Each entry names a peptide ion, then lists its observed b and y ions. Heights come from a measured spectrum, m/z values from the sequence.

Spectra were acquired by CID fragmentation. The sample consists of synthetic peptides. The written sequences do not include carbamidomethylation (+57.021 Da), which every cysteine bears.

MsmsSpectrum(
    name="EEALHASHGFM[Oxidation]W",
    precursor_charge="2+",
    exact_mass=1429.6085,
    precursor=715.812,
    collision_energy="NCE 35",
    peaks=[(205.097,1.5,"y1"),(259.092,3.3,"b2"),(326.158,0.4,"b6++"),(330.130,4.1,"b3"),(352.133,17.8,"y2"),(426.179,1.3,"y7++"),(438.204,0.5,"b8++"),(443.214,3.3,"b4"),(466.715,1.8,"b9++"),(494.708,9.0,"y8++"),(499.201,5.7,"y3"),(540.249,7.9,"b10++"),(551.250,4.7,"y9++"),(556.222,7.5,"y4"),(580.273,15.0,"b5"),(586.769,22.6,"y10++"),(613.767,100.0,"b11++"),(651.290,15.6,"y11++"),(651.310,15.6,"b6"),(693.281,31.1,"y5"),(738.342,5.8,"b7"),(780.313,14.4,"y6"),(851.350,17.8,"y7"),(875.401,14.2,"b8"),(932.422,4.9,"b9"),(988.409,22.2,"y8"),(1079.490,17.6,"b10"),(1101.493,2.3,"y9"),(1172.531,2.7,"y10"),(1226.526,9.3,"b11")]
)

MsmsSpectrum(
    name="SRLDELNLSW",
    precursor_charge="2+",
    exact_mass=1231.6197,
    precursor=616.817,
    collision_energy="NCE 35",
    peaks=[(205.097,35.5,"y1"),(244.140,2.1,"b2"),(292.129,65.1,"y2"),(301.151,0.3,"b5++"),(357.224,1.4,"b3"),(405.213,10.5,"y3"),(414.714,1.9,"b7++"),(471.256,10.7,"b8++"),(472.251,6.1,"b4"),(514.772,31.2,"b9++"),(519.256,13.5,"y4"),(573.301,0.5,"y9++"),(601.294,9.7,"b5"),(632.340,4.8,"y5"),(714.378,25.8,"b6"),(761.383,2.3,"y6"),(828.421,27.4,"b7"),(876.410,0.6,"y7"),(941.505,97.8,"b8"),(989.494,2.3,"y8"),(1028.537,100.0,"b9"),(1145.595,0.1,"y9")]
)

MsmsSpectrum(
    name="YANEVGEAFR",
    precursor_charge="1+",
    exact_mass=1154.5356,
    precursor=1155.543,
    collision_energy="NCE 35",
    peaks=[(322.187,0.5,"y2"),(349.151,2.5,"b3"),(393.224,38.8,"y3"),(478.193,8.9,"b4"),(522.267,1.3,"y4"),(577.262,5.8,"b5"),(579.289,9.2,"y5"),(634.283,0.6,"b6"),(678.357,100.0,"y6"),(763.326,3.7,"b7"),(807.400,10.7,"y7"),(834.363,4.6,"b8"),(921.442,12.8,"y8"),(981.431,4.2,"b9"),(992.480,9.8,"y9")]
)

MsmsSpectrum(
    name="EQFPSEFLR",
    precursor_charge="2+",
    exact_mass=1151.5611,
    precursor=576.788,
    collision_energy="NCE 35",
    peaks=[(175.119,7.5,"y1"),(258.108,5.3,"b2"),(282.661,1.8,"y4++"),(288.203,10.4,"y2"),(326.177,0.7,"y5++"),(374.703,22.2,"y6++"),(405.177,6.5,"b3"),(435.271,23.1,"y3"),(448.237,31.6,"y7++"),(502.230,11.1,"b4"),(512.267,8.0,"y8++"),(564.314,35.8,"y4"),(589.262,1.0,"b5"),(651.346,14.2,"y5"),(718.304,2.7,"b6"),(748.399,100.0,"y6"),(865.373,2.3,"b7"),(895.467,20.9,"y7"),(978.457,1.1,"b8"),(1023.526,0.9,"y8")]
)

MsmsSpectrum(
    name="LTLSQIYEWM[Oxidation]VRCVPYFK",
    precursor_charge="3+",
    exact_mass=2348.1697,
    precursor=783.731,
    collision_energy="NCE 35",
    peaks=[(229.126,0.1,"y3++"),(294.181,0.9,"y2"),(327.186,0.2,"y5++"),(328.223,0.7,"b3"),(407.202,0.3,"y6++"),(415.255,3.4,"b4"),(457.245,0.4,"y3"),(485.252,2.5,"y7++"),(534.787,3.7,"y8++"),(543.314,5.6,"b5"),(554.297,6.1,"y4"),(608.304,8.3,"y9++"),(653.366,0.9,"y5"),(656.398,9.8,"b6"),(701.344,12.5,"y10++"),(765.865,10.5,"y11++"),(768.898,3.2,"b12++"),(813.396,1.5,"y6"),(819.461,2.0,"b7"),(848.913,49.4,"b13++"),(898.447,2.8,"b14++"),(903.939,74.6,"y13++"),(948.504,2.7,"b8"),(969.497,19.6,"y7"),(1028.505,0.3,"b16++"),(1068.026,100.0,"y16++"),(1068.566,100.0,"y8"),(1102.039,0.7,"b17++"),(1118.550,14.5,"y17++"),(1134.583,1.3,"b9"),(1215.601,0.1,"y9"),(1281.618,0.6,"b10"),(1380.687,0.5,"b11"),(1401.681,0.3,"y10"),(1536.788,0.1,"b12"),(1693.786,0.1,"y12"),(1696.819,0.1,"b13"),(1795.887,0.1,"b14"),(1806.871,0.1,"y13")]
)

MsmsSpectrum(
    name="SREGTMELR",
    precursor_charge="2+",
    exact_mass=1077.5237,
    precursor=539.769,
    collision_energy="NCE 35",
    peaks=[(175.119,7.9,"y1"),(244.140,3.2,"b2"),(266.130,0.5,"b5++"),(288.203,75.0,"y2"),(325.171,0.9,"y5++"),(373.183,3.6,"b3"),(396.171,1.9,"b7++"),(417.246,2.9,"y3"),(418.203,0.9,"y7++"),(430.204,1.1,"b4"),(452.713,1.4,"b8++"),(496.253,3.8,"y8++"),(531.252,63.8,"b5"),(548.286,3.1,"y4"),(649.334,3.4,"y5"),(662.293,7.9,"b6"),(706.355,10.7,"y6"),(791.335,100.0,"b7"),(835.398,17.6,"y7"),(904.419,12.0,"b8")]
)

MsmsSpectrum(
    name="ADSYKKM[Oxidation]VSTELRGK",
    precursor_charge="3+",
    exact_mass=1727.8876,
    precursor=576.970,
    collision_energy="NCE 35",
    peaks=[(180.621,0.4,"y3++"),(187.071,9.2,"b2"),(204.134,1.5,"y2"),(237.163,0.9,"y4++"),(274.103,5.8,"b3"),(283.134,1.1,"b5++"),(347.182,0.9,"b6++"),(352.208,5.3,"y6++"),(360.235,5.1,"y3"),(395.725,10.0,"y7++"),(420.700,7.2,"b7++"),(437.167,5.6,"b4"),(445.259,6.6,"y8++"),(470.234,12.1,"b8++"),(473.319,42.6,"y4"),(513.750,15.5,"b9++"),(518.776,17.8,"y9++"),(565.262,58.0,"b5"),(582.824,13.5,"y10++"),(602.362,28.0,"y5"),(628.795,9.1,"b11++"),(646.871,31.3,"y11++"),(685.337,6.7,"b12++"),(693.357,11.9,"b6"),(703.410,55.6,"y6"),(728.403,39.4,"y12++"),(763.388,17.4,"b13++"),(771.919,100.0,"y13++"),(790.442,50.1,"y7"),(829.433,13.9,"y14++"),(840.392,7.1,"b7"),(889.510,10.7,"y8"),(939.460,3.6,"b8"),(1026.492,2.2,"b9"),(1036.546,3.2,"y9"),(1127.540,0.1,"b10"),(1164.641,1.3,"y10"),(1256.583,0.4,"b11")]
)

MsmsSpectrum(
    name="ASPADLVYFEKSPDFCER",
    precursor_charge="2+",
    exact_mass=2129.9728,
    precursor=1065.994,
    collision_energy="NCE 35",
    peaks=[(304.162,0.5,"y2"),(327.166,0.9,"b4"),(442.193,2.0,"b5"),(464.192,3.7,"y3"),(555.277,6.8,"b6"),(584.259,1.9,"y9++"),(611.261,55.2,"y4"),(611.311,55.2,"b11++"),(654.346,11.5,"b7"),(657.793,2.0,"y10++"),(703.354,1.1,"b13++"),(726.288,6.7,"y5"),(760.867,0.7,"b14++"),(788.859,2.3,"y12++"),(817.409,9.0,"b8"),(823.340,70.3,"y6"),(834.401,0.8,"b15++"),(910.372,100.0,"y7"),(964.477,9.7,"b9"),(978.938,7.9,"b17++"),(1038.467,44.5,"y8"),(1093.520,14.3,"b10"),(1167.510,28.2,"y9"),(1221.615,7.1,"b11"),(1308.647,18.0,"b12"),(1314.578,38.4,"y10"),(1405.700,1.1,"b13"),(1477.642,43.0,"y11"),(1520.727,15.1,"b14"),(1576.710,9.5,"y12"),(1667.795,1.5,"b15"),(1689.794,1.6,"y13"),(1827.826,0.5,"b16"),(1875.858,0.4,"y15"),(1956.868,0.6,"b17")]
)

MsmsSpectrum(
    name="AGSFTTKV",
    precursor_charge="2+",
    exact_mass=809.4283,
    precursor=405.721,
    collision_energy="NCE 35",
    peaks=[(118.086,11.5,"y1"),(129.066,24.6,"b2"),(216.098,15.0,"b3"),(224.642,0.9,"y4++"),(246.181,15.2,"y2"),(298.176,2.1,"y5++"),(341.692,24.6,"y6++"),(347.182,64.3,"b7++"),(347.229,64.3,"y3"),(370.203,9.4,"y7++"),(448.277,70.3,"y4"),(464.214,11.4,"b5"),(565.262,19.8,"b6"),(595.345,33.1,"y5"),(682.377,43.7,"y6"),(693.357,100.0,"b7"),(739.398,12.2,"y7")]
)

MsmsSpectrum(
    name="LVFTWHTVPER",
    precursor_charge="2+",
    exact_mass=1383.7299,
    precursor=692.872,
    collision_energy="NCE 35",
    peaks=[(213.160,3.5,"b2"),(301.169,0.2,"y5++"),(304.162,1.3,"y2"),(360.228,6.1,"b3"),(369.698,6.0,"y6++"),(401.214,60.9,"y3"),(443.235,4.7,"b7++"),(461.276,5.7,"b4"),(462.738,8.7,"y7++"),(500.283,24.4,"y4"),(513.262,12.8,"y8++"),(541.295,0.5,"b9++"),(586.796,100.0,"y9++"),(601.330,49.5,"y5"),(636.330,7.9,"y10++"),(647.355,6.5,"b5"),(738.389,79.0,"y6"),(784.414,23.6,"b6"),(885.462,16.2,"b7"),(924.469,33.0,"y7"),(984.530,32.2,"b8"),(1025.516,20.2,"y8"),(1081.583,1.0,"b9"),(1172.585,20.1,"y9"),(1210.625,6.9,"b10"),(1271.653,0.1,"y10")]
)

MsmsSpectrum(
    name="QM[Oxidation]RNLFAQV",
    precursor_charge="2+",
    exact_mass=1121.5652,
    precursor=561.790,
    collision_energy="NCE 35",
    peaks=[(246.145,10.3,"y2"),(276.101,1.7,"b2"),(317.182,10.5,"y3"),(330.168,1.0,"b5++"),(403.703,3.1,"b6++"),(424.243,0.8,"y7++"),(432.202,3.6,"b3"),(439.221,21.2,"b7++"),(464.250,10.8,"y4"),(497.761,4.2,"y8++"),(503.250,100.0,"b8++"),(546.245,6.4,"b4"),(577.334,1.5,"y5"),(659.329,11.8,"b5"),(691.377,1.4,"y6"),(806.398,26.4,"b6"),(847.478,6.0,"y7"),(877.435,31.9,"b7"),(994.514,0.4,"y8"),(1005.493,0.9,"b8")]
)

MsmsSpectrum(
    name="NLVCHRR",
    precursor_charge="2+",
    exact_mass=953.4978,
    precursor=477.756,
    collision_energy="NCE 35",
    peaks=[(175.119,53.9,"y1"),(228.134,30.4,"b2"),(314.658,11.2,"y4++"),(327.203,32.4,"b3"),(331.220,10.2,"y2"),(364.193,30.4,"y5++"),(420.735,24.9,"y6++"),(468.279,100.0,"y3"),(487.233,1.9,"b4"),(624.292,6.7,"b5"),(628.310,17.1,"y4"),(727.378,8.4,"y5"),(780.393,78.4,"b6"),(840.462,0.8,"y6")]
)